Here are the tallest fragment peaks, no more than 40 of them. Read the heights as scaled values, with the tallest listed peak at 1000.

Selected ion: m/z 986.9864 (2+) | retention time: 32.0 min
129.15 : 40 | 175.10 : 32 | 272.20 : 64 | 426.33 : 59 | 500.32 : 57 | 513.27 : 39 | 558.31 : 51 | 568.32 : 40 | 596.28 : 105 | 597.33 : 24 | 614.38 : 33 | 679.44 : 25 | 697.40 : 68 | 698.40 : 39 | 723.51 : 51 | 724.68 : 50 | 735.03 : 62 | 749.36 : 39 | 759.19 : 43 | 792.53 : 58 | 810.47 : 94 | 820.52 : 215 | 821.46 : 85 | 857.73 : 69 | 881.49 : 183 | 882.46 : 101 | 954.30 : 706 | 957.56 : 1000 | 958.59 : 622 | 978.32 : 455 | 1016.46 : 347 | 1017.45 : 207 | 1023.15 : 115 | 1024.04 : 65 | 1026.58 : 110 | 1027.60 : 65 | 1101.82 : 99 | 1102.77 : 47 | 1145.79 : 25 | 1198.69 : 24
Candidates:
1. SNGSLHTLAC(diox)HPPLSPGPR - 0.90
Calculated mass: 1971.9585 Da
Mass error: -0.1 ppm
Share of listed intensity explained: 70%
Backbone bonds with an ion: 11 of 18
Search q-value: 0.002
Protein's organism: Mus musculus
Order not shown by the fragments: S1-H6, P13-L14, P16-G17
Explained peaks: y9+ (957.56) | y9+ iso1 (958.59) | precursor-H2O++ (978.32) | b10+ (1016.46) | y8+ (820.52) | b10+ iso1 (1017.45) | b9+ (881.49) | b6+ (596.28) | b9+ iso1 (882.46) | b8+ (810.47) | y8+ iso1 (821.46) | b7+ (697.40) | y2+ (272.20) | y4+ (426.33) | b8-H2O+ (792.53) | y7+ (723.51) | a6+ (568.32) | y5+ (513.27) | b7+ iso1 (698.40) | y1+ (175.10) | b7-H2O+ (679.44) | b6+ iso1 (597.33)

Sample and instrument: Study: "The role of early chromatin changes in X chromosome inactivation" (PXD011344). This sample is of Mus musculus origin. Nuclear extracts, anti-FLAG M2 magnetic bead IP, on-bead trypsin/LysC digestion, C18 StageTip desalting; nano-LC on 50 cm C18 column, 100 min gradient, Orbitrap Fusion with HCD fragmentation and ion trap MS2; label-free quantification. Conditions of this sample: strain: TX1072 female embryonic stem cell line or derived clone; material: embryonic stem cell nuclear extract; extract: anti-FLAG immunoprecipitation, on-bead digest. Peptides were generated by digestion with trypsin. Instrument: Orbitrap Fusion (fragmentation by HCD). Fragment m/z values are accurate only to about 0.5.